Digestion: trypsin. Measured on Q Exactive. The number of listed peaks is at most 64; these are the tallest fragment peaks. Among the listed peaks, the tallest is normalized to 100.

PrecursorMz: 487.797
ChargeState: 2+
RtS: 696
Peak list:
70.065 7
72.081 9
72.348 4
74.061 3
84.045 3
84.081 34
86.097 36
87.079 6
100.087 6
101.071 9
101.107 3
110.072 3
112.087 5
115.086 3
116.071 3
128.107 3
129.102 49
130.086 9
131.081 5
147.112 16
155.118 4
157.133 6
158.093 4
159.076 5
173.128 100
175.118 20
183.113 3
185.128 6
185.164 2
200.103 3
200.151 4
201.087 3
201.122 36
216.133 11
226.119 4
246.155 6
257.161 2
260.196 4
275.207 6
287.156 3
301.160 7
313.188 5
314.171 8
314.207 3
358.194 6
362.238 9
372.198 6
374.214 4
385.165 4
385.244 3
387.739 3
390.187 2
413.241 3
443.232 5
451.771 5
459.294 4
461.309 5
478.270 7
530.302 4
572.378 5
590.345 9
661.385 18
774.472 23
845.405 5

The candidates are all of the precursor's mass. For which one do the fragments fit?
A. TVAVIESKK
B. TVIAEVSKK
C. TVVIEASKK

Option B: TVIAEVSKK.

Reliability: 0.99
Fragment annotation: 72.081 [Imm-V], 74.061 [a_1], 84.045 [Imm-E-H2O], 84.081 [Imm-K-NH3], 86.097 [Imm-L/I], 101.107 [Imm-K], 129.102 [y_1-H2O], 130.086 [y_1-NH3], 147.112 [y_1], 157.133 [IA-CO internal], 173.128 [a_2], 183.113 [b_2-H2O], 185.128 [IA internal], 201.087 [AE internal], 201.122 [b_2], 216.133 [SK internal], 275.207 [y_2], 314.171 [IAE internal], 314.207 [b_3], 362.238 [y_3], 385.244 [b_4], 387.739 [y_7^2], 413.241 [VIAE internal], 461.309 [y_4], 590.345 [y_5], 661.385 [y_6], 774.472 [y_7]